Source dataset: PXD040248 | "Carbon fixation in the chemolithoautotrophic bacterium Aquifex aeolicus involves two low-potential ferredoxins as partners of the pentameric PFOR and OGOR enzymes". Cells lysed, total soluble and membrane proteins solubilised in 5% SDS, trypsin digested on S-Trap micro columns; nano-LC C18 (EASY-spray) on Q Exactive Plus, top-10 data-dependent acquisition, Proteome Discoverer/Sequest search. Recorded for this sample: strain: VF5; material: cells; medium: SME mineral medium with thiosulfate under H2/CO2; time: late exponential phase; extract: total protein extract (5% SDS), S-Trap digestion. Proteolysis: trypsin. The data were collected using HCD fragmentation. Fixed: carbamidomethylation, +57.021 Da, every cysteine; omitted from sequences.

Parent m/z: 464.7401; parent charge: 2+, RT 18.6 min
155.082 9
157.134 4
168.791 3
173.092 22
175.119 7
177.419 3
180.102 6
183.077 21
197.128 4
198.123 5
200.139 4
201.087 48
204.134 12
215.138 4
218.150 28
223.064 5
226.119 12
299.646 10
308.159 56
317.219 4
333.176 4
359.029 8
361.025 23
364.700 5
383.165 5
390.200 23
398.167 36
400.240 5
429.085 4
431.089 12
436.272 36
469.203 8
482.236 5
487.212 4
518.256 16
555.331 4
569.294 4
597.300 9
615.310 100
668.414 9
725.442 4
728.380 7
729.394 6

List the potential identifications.
EALPQGN(deam)AK (almost certain)

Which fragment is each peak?
218.150 → y2 +AK
333.176 → y3 +N(deam)
390.200 → y4 +G
518.256 → y5 +Q
615.310 → y6 +P
308.159 → y6++
364.700 → y7++ +L
201.087 → b2 +EA
200.139 → y2-H2O
299.646 → y6-NH3++
183.077 → b2-H2O
173.092 → a2
198.123 → internal PQ-CO
226.119 → internal PQ
398.167 → internal PQGN(deam)
469.203 → internal PQGN(deam)A

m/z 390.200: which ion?
What appears at m/z 390.200 is y4, namely the last 4 residues (GNAK), charge 1+.

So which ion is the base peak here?
Peak at m/z 615.310, assigned y6: the last 6 residues (PQGNAK), charge 1+.

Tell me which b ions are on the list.
b2.

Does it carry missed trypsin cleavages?
Zero missed sites.